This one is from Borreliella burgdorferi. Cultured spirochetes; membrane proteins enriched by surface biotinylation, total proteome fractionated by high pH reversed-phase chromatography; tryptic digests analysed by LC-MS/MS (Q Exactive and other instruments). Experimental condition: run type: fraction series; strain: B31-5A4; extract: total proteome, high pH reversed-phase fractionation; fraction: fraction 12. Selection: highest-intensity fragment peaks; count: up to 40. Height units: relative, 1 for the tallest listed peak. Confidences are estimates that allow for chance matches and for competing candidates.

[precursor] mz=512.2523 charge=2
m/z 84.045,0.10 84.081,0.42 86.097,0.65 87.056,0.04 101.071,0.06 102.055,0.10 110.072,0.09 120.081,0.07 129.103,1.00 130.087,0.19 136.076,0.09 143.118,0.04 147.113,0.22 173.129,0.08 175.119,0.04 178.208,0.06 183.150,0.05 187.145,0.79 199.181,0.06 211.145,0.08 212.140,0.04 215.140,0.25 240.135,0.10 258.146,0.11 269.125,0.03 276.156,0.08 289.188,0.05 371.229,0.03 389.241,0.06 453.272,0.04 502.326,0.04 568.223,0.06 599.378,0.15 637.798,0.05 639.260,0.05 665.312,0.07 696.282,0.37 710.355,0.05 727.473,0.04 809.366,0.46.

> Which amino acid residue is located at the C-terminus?
Lysine (K).

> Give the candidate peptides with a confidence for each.
TLLSSMN[Deamidated]EK - 90%

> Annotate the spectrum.
129.103 (y1-H2O); 187.145 (a2); 86.097 (imm(L/I)); 809.366 (y7); 84.081 (imm(K-NH3)); 696.282 (y6); 215.140 (b2); 147.113 (y1); 130.087 (y1-NH3); 258.146 (y2-H2O); 84.045 (imm(E-H2O)); 102.055 (imm(E)); 276.156 (y2)